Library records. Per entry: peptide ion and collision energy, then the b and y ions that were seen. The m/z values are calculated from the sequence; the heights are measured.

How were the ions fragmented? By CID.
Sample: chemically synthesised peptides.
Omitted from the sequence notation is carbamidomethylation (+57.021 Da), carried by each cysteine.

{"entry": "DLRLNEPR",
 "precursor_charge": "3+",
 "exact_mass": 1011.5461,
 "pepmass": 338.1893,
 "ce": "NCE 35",
 "peakList": [[136.589, 2, "y2++"], [175.119, 3, "y1+"], [193.113, 3, "b3++"], [201.111, 31, "y3++"], [229.118, 13, "b2+"], [249.655, 1, "b4++"], [258.132, 2, "y4++"], [272.172, 39, "y2+"], [306.677, 13, "b5++"], [314.674, 8, "y5++"], [371.198, 13, "b6++"], [385.219, 7, "b3+"], [392.725, 100, "y6++"], [401.214, 11, "y3+"], [449.267, 4, "y7++"], [498.303, 3, "b4+"], [515.257, 3, "y4+"], [612.346, 3, "b5+"], [628.341, 2, "y5+"], [741.389, 1, "b6+"]]}

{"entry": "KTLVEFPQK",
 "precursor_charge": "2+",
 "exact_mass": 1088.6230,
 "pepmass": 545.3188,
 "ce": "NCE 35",
 "peakList": [[230.150, 6, "b2+"], [260.150, 1, "y4++"], [275.171, 1, "y2+"], [286.176, 1, "b5++"], [324.671, 1, "y5++"], [343.234, 3, "b3+"], [359.710, 1, "b6++"], [372.224, 22, "y3+"], [374.205, 1, "y6++"], [408.237, 1, "b7++"], [442.302, 9, "b4+"], [472.266, 2, "b8++"], [481.271, 1, "y8++"], [519.293, 42, "y4+"], [571.345, 19, "b5+"], [648.335, 32, "y5+"], [718.413, 18, "b6+"], [747.404, 34, "y6+"], [815.466, 3, "b7+"], [860.488, 62, "y7+"], [943.525, 31, "b8+"], [961.535, 100, "y8+"]]}

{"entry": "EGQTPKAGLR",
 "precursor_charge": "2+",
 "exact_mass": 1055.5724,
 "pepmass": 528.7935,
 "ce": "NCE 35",
 "peakList": [[175.119, 6, "y1+"], [187.071, 1, "b2+"], [272.682, 1, "y5++"], [288.203, 2, "y2+"], [315.130, 8, "b3+"], [321.166, 10, "b6++"], [321.208, 10, "y6++"], [345.224, 9, "y3+"], [371.732, 14, "y7++"], [416.178, 25, "b4+"], [416.262, 25, "y4+"], [435.761, 8, "y8++"], [441.738, 1, "b9++"], [464.272, 100, "y9++"], [513.230, 4, "b5+"], [544.357, 5, "y5+"], [641.325, 96, "b6+"], [641.409, 96, "y6+"], [712.362, 2, "b7+"], [742.457, 29, "y7+"], [769.384, 1, "b8+"], [870.516, 1, "y8+"], [882.468, 8, "b9+"], [927.537, 1, "y9+"]]}

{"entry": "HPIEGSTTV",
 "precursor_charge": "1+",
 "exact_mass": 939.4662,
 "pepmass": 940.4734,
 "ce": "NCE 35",
 "peakList": [[320.182, 1, "y3+"], [348.203, 4, "b3+"], [407.214, 1, "y4+"], [464.235, 4, "y5+"], [477.246, 8, "b4+"], [534.267, 4, "b5+"], [593.278, 13, "y6+"], [621.299, 7, "b6+"], [706.362, 76, "y7+"], [722.347, 17, "b7+"], [803.415, 100, "y8+"], [823.394, 33, "b8+"]]}

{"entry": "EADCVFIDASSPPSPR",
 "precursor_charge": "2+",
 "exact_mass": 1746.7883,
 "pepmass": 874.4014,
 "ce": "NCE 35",
 "peakList": [[272.172, 3, "y2+"], [316.114, 1, "b3+"], [359.204, 1, "y3+"], [456.257, 3, "y4+"], [457.222, 1, "y9++"], [476.145, 1, "b4+"], [553.309, 100, "y5+"], [575.213, 4, "b5+"], [587.299, 1, "y11++"], [640.341, 21, "y6+"], [716.848, 1, "y13++"], [722.281, 5, "b6+"], [727.373, 10, "y7+"], [774.362, 1, "y14++"], [798.410, 7, "y8+"], [835.365, 12, "b7+"], [913.437, 23, "y9+"], [950.392, 4, "b8+"], [1021.430, 10, "b9+"], [1026.521, 13, "y10+"], [1108.462, 11, "b10+"], [1173.590, 21, "y11+"], [1195.494, 24, "b11+"], [1272.658, 2, "y12+"], [1292.546, 2, "b12+"], [1389.599, 1, "b13+"], [1432.689, 1, "y13+"], [1476.631, 6, "b14+"], [1547.716, 1, "y14+"], [1573.684, 1, "b15+"], [1618.753, 1, "y15+"]]}

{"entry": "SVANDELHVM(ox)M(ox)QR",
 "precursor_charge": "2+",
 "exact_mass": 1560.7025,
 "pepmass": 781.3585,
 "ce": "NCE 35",
 "peakList": [[258.145, 2, "b3+"], [303.178, 7, "y2+"], [372.188, 4, "b4+"], [417.191, 3, "y6++"], [450.213, 17, "y3+"], [473.733, 4, "y7++"], [483.238, 3, "b9++"], [487.215, 14, "b5+"], [538.255, 12, "y8++"], [595.768, 14, "y9++"], [597.248, 64, "y4+"], [616.257, 11, "b6+"], [630.273, 1, "b11++"], [652.790, 47, "y10++"], [688.308, 100, "y11++"], [694.303, 14, "b12++"], [696.317, 52, "y5+"], [729.341, 9, "b7+"], [833.376, 91, "y6+"], [866.400, 51, "b8+"], [946.460, 28, "y7+"], [965.469, 78, "b9+"], [1075.502, 24, "y8+"], [1112.504, 15, "b10+"], [1190.529, 10, "y9+"], [1259.539, 5, "b11+"], [1304.572, 5, "y10+"], [1375.609, 3, "y11+"], [1387.598, 12, "b12+"]]}

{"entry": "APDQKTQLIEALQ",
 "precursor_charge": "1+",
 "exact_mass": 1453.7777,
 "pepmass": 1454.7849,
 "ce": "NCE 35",
 "peakList": [[412.183, 1, "b4+"], [460.240, 1, "y4+"], [540.278, 3, "b5+"], [573.324, 1, "y5+"], [641.325, 1, "b6+"], [686.408, 1, "y6+"], [769.384, 4, "b7+"], [814.467, 1, "y7+"], [882.468, 10, "b8+"], [915.515, 1, "y8+"], [995.552, 26, "b9+"], [1043.609, 2, "y9+"], [1124.595, 22, "b10+"], [1171.668, 12, "y10+"], [1195.632, 37, "b11+"], [1286.695, 16, "y11+"], [1308.716, 100, "b12+"], [1383.748, 1, "y12+"]]}

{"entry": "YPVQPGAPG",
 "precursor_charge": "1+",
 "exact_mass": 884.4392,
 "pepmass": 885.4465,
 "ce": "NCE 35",
 "peakList": [[261.123, 1, "b2+"], [301.151, 1, "y4+"], [360.192, 3, "b3+"], [398.203, 35, "y5+"], [488.250, 32, "b4+"], [526.262, 7, "y6+"], [585.303, 4, "b5+"], [625.330, 3, "y7+"], [642.325, 5, "b6+"], [713.362, 100, "b7+"], [722.383, 1, "y8+"], [810.414, 22, "b8+"]]}

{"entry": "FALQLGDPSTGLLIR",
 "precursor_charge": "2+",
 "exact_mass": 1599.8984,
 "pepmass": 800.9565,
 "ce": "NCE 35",
 "peakList": [[288.203, 3, "y2+"], [332.197, 7, "b3+"], [401.287, 9, "y3+"], [428.766, 2, "y8++"], [460.255, 11, "b4+"], [486.280, 1, "y9++"], [514.371, 1, "y4+"], [514.790, 1, "y10++"], [571.332, 9, "y11++"], [571.393, 9, "y5+"], [573.340, 28, "b5+"], [630.361, 10, "b6+"], [635.362, 11, "y12++"], [672.440, 5, "y6+"], [691.904, 19, "y13++"], [727.422, 4, "y14++"], [745.388, 45, "b7+"], [759.472, 3, "y7+"], [842.441, 1, "b8+"], [856.525, 94, "y8+"], [929.473, 3, "b9+"], [971.552, 22, "y9+"], [1028.573, 100, "y10+"], [1030.520, 6, "b10+"], [1087.542, 2, "b11+"], [1141.658, 39, "y11+"], [1200.626, 7, "b12+"], [1269.716, 6, "y12+"], [1313.710, 4, "b13+"], [1382.800, 1, "y13+"], [1426.794, 7, "b14+"]]}

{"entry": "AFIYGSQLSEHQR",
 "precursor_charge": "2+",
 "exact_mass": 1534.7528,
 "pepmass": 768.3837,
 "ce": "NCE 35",
 "peakList": [[219.113, 3, "b2+"], [303.178, 13, "y2+"], [332.197, 17, "b3+"], [385.201, 1, "y6++"], [440.236, 40, "y3+"], [449.230, 2, "y7++"], [492.746, 3, "y8++"], [495.260, 5, "b4+"], [521.257, 18, "y9++"], [552.282, 6, "b5+"], [569.279, 25, "y4+"], [602.789, 96, "y10++"], [617.299, 1, "b11++"], [639.314, 12, "b6+"], [656.311, 85, "y5+"], [659.331, 71, "y11++"], [681.328, 2, "b12++"], [732.865, 13, "y12++"], [880.456, 22, "b8+"], [897.454, 20, "y7+"], [967.488, 7, "b9+"], [984.486, 36, "y8+"], [1041.507, 100, "y9+"], [1096.531, 6, "b10+"], [1204.571, 54, "y10+"], [1233.590, 19, "b11+"], [1317.655, 9, "y11+"], [1361.648, 11, "b12+"], [1464.723, 1, "y12+"]]}

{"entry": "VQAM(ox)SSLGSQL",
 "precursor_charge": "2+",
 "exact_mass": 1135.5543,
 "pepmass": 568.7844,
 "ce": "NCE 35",
 "peakList": [[228.134, 6, "b2+"], [260.160, 17, "y2+"], [299.171, 13, "b3+"], [347.193, 14, "y3+"], [404.214, 61, "y4+"], [446.207, 53, "b4+"], [517.298, 47, "y5+"], [533.239, 37, "b5+"], [604.330, 25, "y6+"], [620.271, 31, "b6+"], [691.362, 43, "y7+"], [733.355, 100, "b7+"], [790.376, 28, "b8+"], [838.398, 20, "y8+"], [877.408, 47, "b9+"], [909.435, 6, "y9+"], [1005.467, 33, "b10+"], [1037.493, 1, "y10+"]]}

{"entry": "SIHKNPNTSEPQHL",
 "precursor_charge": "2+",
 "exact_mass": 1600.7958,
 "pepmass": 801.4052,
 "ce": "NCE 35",
 "peakList": [[269.161, 9, "y2+"], [338.182, 29, "b3+"], [396.212, 5, "b7++"], [466.277, 40, "b4+"], [490.251, 2, "b9++"], [494.272, 36, "y4+"], [580.320, 39, "b5+"], [623.315, 10, "y5+"], [632.818, 8, "y11++"], [701.347, 86, "y12++"], [710.347, 8, "y6+"], [735.858, 95, "b13++"], [757.889, 11, "y13++"], [791.416, 2, "b7+"], [811.394, 9, "y7+"], [892.464, 5, "b8+"], [925.437, 6, "y8+"], [979.496, 6, "b9+"], [1022.490, 100, "y9+"], [1108.538, 49, "b10+"], [1136.533, 87, "y10+"], [1205.591, 1, "b11+"], [1264.628, 33, "y11+"], [1333.650, 14, "b12+"], [1401.687, 3, "y12+"]]}